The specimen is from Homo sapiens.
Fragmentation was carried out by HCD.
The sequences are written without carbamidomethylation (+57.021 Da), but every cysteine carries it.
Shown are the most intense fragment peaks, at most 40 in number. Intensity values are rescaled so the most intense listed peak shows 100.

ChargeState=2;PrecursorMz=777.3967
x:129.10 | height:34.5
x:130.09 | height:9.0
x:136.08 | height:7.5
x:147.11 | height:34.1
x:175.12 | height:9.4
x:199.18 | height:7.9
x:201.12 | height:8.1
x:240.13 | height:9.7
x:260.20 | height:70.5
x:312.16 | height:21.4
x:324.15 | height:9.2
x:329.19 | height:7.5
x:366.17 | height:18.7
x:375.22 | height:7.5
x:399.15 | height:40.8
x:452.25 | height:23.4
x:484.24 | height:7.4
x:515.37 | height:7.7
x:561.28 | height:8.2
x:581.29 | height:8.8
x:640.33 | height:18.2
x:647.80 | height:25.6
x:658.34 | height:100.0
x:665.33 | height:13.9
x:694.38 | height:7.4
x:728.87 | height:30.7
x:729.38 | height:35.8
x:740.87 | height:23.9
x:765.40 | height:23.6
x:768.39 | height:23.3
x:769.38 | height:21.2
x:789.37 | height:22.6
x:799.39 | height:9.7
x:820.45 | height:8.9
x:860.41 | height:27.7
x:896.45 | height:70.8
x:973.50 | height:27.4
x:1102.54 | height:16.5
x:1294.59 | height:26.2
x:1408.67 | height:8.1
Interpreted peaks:
147.11,y1 +K
260.20,y2 +L
375.22,y3 +D
561.28,y5 +GE
658.34,y6 +P
789.37,y7 +M
860.41,y8 +A
973.50,y9 +L
1102.54,y10 +E
728.87,y13²⁺ +PEK
324.15,b3 +PPE
452.25,b4 +K
581.29,b5 +E
694.38,b6 +L
765.40,b7 +A
896.45,b8 +M
1294.59,b12
647.80,b12²⁺
129.10,y1-H2O
130.09,y1-NH3
640.33,y6-H2O
768.39,prec-H2O²⁺
399.15,int. PGED
484.24,int. PEKE
729.38,y13²⁺ 13C
Proposed peptides:
1. PPEKELAMPGEDLK (confidence 99%)
Modifications: none; Calculated mass: 1552.7807 Da; Mass error: -1.2 ppm; Explained intensity: 79%; Protein: Elongation factor Tu, mitochondrial (TUFM, P49411); Protein positions: 395-408; Organism: Homo sapiens; Order not fixed by the main ion series: P2-E3, G10-E11